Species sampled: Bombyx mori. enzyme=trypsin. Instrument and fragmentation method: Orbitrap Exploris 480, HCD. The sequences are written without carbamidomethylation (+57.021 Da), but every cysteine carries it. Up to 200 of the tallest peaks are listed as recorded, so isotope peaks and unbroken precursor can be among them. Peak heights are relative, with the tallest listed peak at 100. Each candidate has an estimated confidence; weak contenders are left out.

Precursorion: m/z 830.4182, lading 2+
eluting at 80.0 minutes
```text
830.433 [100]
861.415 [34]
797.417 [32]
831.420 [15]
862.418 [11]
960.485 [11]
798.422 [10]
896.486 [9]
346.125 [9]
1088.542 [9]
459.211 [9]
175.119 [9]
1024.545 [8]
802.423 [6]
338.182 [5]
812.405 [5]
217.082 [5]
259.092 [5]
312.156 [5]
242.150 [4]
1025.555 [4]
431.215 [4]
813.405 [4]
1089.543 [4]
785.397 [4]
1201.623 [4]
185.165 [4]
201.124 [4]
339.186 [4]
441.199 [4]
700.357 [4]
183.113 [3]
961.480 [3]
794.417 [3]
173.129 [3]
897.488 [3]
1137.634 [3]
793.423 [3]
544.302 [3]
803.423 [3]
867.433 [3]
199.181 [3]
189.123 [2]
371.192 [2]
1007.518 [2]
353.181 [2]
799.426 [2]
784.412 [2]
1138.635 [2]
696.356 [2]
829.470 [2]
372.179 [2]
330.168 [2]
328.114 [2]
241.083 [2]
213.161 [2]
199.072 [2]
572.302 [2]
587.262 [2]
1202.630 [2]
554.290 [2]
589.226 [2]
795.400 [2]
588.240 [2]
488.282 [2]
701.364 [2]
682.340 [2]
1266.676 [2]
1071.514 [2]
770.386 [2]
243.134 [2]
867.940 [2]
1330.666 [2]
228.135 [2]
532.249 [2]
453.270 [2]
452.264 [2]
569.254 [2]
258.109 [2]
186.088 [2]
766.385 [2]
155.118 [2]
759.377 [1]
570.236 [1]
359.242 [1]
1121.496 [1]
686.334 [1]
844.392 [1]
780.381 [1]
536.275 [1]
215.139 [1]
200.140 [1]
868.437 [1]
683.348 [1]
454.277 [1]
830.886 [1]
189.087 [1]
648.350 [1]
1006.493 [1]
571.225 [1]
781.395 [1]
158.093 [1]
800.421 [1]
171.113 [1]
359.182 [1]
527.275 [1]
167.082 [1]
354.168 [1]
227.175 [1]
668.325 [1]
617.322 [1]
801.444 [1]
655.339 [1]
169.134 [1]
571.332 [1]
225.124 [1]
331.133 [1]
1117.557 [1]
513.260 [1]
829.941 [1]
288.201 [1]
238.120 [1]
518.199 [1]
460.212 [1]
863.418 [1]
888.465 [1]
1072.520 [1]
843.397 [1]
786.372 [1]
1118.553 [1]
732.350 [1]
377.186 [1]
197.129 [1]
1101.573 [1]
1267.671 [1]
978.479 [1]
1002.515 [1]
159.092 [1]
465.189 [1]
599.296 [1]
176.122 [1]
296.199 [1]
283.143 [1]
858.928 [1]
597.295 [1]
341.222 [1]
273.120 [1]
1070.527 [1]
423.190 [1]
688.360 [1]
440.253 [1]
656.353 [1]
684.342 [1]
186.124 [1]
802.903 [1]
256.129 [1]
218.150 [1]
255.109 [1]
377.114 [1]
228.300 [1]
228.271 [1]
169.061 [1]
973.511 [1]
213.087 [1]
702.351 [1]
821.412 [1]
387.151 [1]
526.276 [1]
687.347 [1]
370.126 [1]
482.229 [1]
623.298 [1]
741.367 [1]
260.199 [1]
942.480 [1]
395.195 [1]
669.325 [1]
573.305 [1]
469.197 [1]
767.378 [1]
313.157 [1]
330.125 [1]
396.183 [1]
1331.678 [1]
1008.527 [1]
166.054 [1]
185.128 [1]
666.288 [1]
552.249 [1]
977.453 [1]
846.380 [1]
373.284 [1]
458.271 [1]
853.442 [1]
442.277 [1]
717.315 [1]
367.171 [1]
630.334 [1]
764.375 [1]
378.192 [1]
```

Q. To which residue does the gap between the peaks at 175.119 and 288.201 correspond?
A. With a residue mass of 113.084, leucine or isoleucine (L/I) matches the gap of 113.082.

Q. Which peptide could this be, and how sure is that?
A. LSEELQVPM(ox)EEALR 0.99

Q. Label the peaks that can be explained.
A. 861.415 (y7) | 797.417 (y7-CH4SO) | 862.418 (y7 M+1) | 960.485 (y8) | 798.422 (precursor-CH4SO++) | 896.486 (b8) | 346.125 (SEE internal) | 1088.542 (y9) | 459.211 (b4) | 175.119 (y1) | 1024.545 (y9-CH4SO) | 217.082 (SE internal) | 259.092 (EE internal) | 312.156 (b3-H2O) | 242.150 (LQ internal) | 1025.555 (y9-CH4SO M+1) | 431.215 (y7++) | 1089.543 (y9 M+1) | 1201.623 (y10) | 201.124 (b2) | 441.199 (b4-H2O) | 700.357 (b6) | 183.113 (b2-H2O) | 961.480 (y8 M+1) | 173.129 (a2) | 897.488 (b8 M+1) | 1137.634 (y10-CH4SO) | 544.302 (a5) | 371.192 (ELQ internal) | 353.181 (ELQ-H2O internal) | 1138.635 (y10-CH4SO M+1) | 372.179 (EEL internal) | 330.168 (b3) | 328.114 (SEE-H2O internal) | 241.083 (EE-H2O internal) | 199.072 (SE-H2O internal) | 572.302 (b5) | 1202.630 (y10 M+1) | 554.290 (b5-H2O) | 488.282 (y4) | 701.364 (b6 M+1) | 682.340 (b6-H2O) | 1266.676 (y11-CH4SO) | 1071.514 (y9-NH3) | 243.134 (EL internal) | 1330.666 (y11) | 228.135 (QV internal) | 359.242 (y3) | 844.392 (y7-NH3) | 215.139 (EL-CO internal) | 200.140 (QV-CO internal) | 683.348 (b6-H2O M+1) | 189.087 (SE-CO internal) | 158.093 (y1-NH3) | 354.168 (EEL-H2O internal) | 617.322 (y5) | 169.134 (VP-CO internal) | 225.124 (EL-H2O internal) | 288.201 (y2) | 460.212 (b4 M+1) | 863.418 (y7 M+2) | 1072.520 (y9-NH3 M+1) | 843.397 (y7-H2O) | 197.129 (VP internal) | 1267.671 (y11-CH4SO M+1) | 176.122 (y1 M+1) | 1070.527 (y9-H2O) | 821.412 (precursor-H2O++) | 942.480 (y8-H2O) | 573.305 (b5 M+1) | 313.157 (b3-H2O M+1) | 1331.678 (y11 M+1) | 185.128 (AL internal) | 764.375 (y6)

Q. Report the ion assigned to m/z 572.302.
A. You are looking at b5 at m/z 572.302, which corresponds to the first 5 residues (LSEEL), charge 1+.